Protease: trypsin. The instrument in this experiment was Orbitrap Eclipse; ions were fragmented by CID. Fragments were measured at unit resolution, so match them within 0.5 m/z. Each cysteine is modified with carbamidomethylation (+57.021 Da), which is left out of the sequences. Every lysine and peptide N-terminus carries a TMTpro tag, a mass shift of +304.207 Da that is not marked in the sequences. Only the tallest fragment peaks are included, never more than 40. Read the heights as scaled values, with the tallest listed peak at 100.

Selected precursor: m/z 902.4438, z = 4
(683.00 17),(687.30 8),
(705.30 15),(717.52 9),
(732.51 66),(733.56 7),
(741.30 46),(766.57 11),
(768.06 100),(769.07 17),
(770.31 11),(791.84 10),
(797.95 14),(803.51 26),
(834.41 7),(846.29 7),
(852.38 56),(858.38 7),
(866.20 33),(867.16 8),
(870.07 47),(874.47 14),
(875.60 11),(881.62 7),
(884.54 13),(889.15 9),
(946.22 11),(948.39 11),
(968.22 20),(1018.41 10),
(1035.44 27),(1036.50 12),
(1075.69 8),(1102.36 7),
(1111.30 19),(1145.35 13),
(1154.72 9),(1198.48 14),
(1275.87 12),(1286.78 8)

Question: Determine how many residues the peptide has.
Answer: Residue count: 27.

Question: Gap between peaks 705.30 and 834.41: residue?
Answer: The gap is 129.11, which matches glutamate (E), residue mass 129.04.

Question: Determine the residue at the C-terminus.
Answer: Arginine, R.

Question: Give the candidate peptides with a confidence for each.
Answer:
1) KSPCPSVVAPVCGSDASTYSNECELQR, probability 99%

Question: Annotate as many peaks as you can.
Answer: 768.06 = b9 2+ | 732.51 = b8 2+ | 866.20 = b11 2+ | 1035.44 = y8 | 1111.30 = b16 2+ | 683.00 = b7 2+ | 705.30 = y5 | 1198.48 = y9 | 1036.50 = y8 13C | 948.39 = y7 | 946.22 = b12 2+ | 1018.41 = y8-NH3 or b14 2+ | 1154.72 = b17 2+ | 687.30 = y5-H2O | 1286.78 = b19 2+ | 1075.69 = b15 2+ | 834.41 = y6

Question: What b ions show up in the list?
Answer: b7, b8, b9, b11, b12, b15, b16, b17 and b19.

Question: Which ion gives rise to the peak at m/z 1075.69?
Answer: m/z 1075.69: b15 2+, the first 15 residues (KSPCPSVVAPVCGSD), charge 2+.